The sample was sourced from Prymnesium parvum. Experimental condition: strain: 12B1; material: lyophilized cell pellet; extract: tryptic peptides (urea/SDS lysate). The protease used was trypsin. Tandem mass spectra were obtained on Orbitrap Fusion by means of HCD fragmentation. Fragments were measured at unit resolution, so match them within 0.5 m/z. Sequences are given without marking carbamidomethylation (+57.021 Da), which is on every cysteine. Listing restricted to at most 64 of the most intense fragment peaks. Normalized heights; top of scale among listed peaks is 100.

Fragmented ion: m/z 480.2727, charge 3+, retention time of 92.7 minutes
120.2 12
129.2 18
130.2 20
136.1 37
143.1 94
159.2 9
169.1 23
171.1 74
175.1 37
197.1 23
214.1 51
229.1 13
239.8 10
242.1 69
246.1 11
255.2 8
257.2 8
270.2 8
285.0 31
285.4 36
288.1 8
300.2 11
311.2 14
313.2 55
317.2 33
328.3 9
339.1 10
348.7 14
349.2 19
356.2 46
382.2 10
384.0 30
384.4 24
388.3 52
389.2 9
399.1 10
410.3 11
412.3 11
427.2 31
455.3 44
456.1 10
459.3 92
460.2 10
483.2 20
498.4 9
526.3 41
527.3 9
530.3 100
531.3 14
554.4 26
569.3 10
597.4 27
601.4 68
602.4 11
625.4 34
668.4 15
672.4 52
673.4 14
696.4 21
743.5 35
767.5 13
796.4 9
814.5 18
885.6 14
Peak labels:
a2	143.1
y3(2+)	159.2
b2	171.1
y1	175.1
a3	214.1
b3	242.1
y2	246.1
y3-NH3	300.2
y3	317.2
b9(2+)	348.7
b10(2+)	384.4
y4	388.3
y4+i	389.2
b5	412.3
b12(2+)	455.3
y5	459.3
y5+i	460.2
b6	483.2
b14(2+)	526.3
y6	530.3
y6+i	531.3
b7	554.4
b16(2+)	597.4
y7	601.4
y7+i	602.4
b8	625.4
y8	672.4
y8+i	673.4
b9	696.4
y9	743.5
b10	767.5
y10	814.5
y11	885.6
Candidate peptides: {"VAAVAAAAAAAAAAAAAR": 0.99}
Elemental formula: C61H107N21O19; Mass error: -6.2 ppm; Cleavages seen: 15 of 17; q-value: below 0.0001; Source protein: PH domain-containing protein (AB1Y20_010556, A0AB34IPL7); Protein positions: 451-468; Species: Prymnesium parvum; Neutral mass: 1437.796 Da